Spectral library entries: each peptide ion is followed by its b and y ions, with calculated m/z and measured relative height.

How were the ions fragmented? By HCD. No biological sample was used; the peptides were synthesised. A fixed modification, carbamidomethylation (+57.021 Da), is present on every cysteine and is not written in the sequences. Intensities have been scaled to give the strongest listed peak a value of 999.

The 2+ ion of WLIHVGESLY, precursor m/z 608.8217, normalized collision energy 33
182.081	999	y1
295.165	150	y2
300.171	120	b2
413.255	10	b3
418.227	20	b7²⁺
461.743	50	b8²⁺
511.240	10	y4
550.314	220	b4
649.382	380	b5
667.330	20	y6
706.404	70	b6
804.389	60	y7
835.446	240	b7
917.473	140	y8
922.478	699	b8
1030.557	70	y9
1035.562	160	b9

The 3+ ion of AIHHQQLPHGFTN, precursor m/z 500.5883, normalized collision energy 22
133.061	999	y1
185.128	108	b2
234.108	270	y2
294.156	54	b5²⁺
322.187	81	b3
358.185	324	b6²⁺
414.727	324	b7²⁺
459.246	108	b4
521.259	54	y9²⁺
531.783	189	b9²⁺
560.294	216	b10²⁺
589.789	81	y10²⁺
633.828	486	b11²⁺
658.318	486	y11²⁺
672.310	189	y6
684.352	999	b12²⁺
715.363	54	b6
785.394	27	y7
828.448	54	b7

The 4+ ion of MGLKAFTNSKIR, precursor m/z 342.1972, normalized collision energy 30
175.119	839	y1
252.169	160	y4²⁺
288.203	999	y2
302.153	40	b3
309.190	200	y5²⁺
355.545	140	y9³⁺
359.714	480	y6²⁺
412.247	310	y11³⁺
416.298	360	y3
430.248	60	b4
433.248	450	y7²⁺
468.767	559	y8²⁺
503.330	809	y4
532.814	579	y9²⁺
617.373	579	y5
718.421	739	y6
865.489	280	y7
936.526	230	y8

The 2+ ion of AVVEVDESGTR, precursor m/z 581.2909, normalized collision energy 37
171.113	989	b2
175.119	160	y1
270.181	240	b3
276.167	30	y2
333.188	100	y3
399.224	110	b4
420.220	470	y4
549.263	759	y5
664.290	769	y6
763.358	999	y7
892.401	899	y8
991.469	639	y9

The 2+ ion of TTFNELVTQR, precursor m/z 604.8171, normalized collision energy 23
175.119	60	y1
203.103	529	b2
303.178	120	y2
350.171	40	b3
404.225	939	y3
430.235	30	y7²⁺
464.214	120	b4
503.294	689	y4
503.769	789	y8²⁺
554.293	140	y9²⁺
593.257	240	b5
616.378	689	y5
706.341	160	b6
745.420	430	y6
805.409	190	b7
859.463	759	y7
906.457	30	b8
1006.532	999	y8
1034.515	20	b9
1107.579	20	y9